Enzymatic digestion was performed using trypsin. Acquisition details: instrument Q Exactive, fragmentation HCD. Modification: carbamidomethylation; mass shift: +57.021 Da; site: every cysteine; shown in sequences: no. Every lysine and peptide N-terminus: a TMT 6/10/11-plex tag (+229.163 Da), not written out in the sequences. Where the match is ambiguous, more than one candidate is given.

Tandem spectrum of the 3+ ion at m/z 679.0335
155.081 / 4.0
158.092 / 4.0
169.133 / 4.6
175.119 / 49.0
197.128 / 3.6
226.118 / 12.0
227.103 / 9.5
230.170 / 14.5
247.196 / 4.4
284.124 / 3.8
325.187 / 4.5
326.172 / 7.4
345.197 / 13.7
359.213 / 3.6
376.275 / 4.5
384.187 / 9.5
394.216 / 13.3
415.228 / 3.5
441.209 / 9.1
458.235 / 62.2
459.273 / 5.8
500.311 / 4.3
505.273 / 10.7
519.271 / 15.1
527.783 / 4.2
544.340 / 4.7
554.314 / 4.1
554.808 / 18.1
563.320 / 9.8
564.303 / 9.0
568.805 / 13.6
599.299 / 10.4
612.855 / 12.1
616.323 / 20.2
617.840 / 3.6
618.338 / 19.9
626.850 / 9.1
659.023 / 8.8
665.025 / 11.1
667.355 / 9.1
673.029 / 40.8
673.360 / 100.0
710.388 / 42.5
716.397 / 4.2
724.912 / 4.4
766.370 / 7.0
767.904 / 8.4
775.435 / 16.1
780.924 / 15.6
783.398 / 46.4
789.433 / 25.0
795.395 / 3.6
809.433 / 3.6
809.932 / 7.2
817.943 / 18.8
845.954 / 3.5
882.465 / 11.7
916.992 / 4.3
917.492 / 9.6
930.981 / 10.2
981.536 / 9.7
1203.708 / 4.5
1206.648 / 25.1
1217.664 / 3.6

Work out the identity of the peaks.
| m/z | ion |
|---|---|
| 673.360 | precursor-NH3+++ |
| 458.235 | y4+ |
| 175.119 | y1+ |
| 783.398 | y7+ |
| 710.388 | y13++ |
| 673.029 | precursor-H2O+++ |
| 1206.648 | y11+ |
| 789.433 | b12++ |
| 616.323 | b3+ |
| 618.338 | b9-NH3++ |
| 817.943 | b13++ |
| 780.924 | b12-NH3++ |
| 519.271 | b7-NH3++ |
| 230.170 | tag ion |
| 345.197 | b1+ |
| 568.805 | b8-NH3++ |
| 226.118 | internal-PQ |
| 882.465 | y8+ |
| 599.299 | b3-NH3+ |
| 981.536 | y9+ |
| 384.187 | y3-NH3+ |
| 227.103 | internal-PE |
| 626.850 | b9++ |
| 441.209 | y4-NH3+ |
| 564.303 | y15+++ |
| 767.904 | y14++ |
| 326.172 | internal-PVE |
| 766.370 | y7-NH3+ |
| 169.133 | internal-VP-CO |
| 325.187 | internal-PQV |
| 724.912 | b11++ |
| 527.783 | b7++ |
| 716.397 | b11-NH3++ |
| 158.092 | y1-NH3+ |
| 155.081 | internal-GP |
| 284.124 | internal-EGP |
| 197.128 | internal-VP |
| 809.433 | b13-NH3++ |
| 617.840 | b9-H2O++ |
| 415.228 | b5++ |
| 845.954 | y15++ |

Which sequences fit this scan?
DRDGRPQVVPVEGPER
Confidence: very strong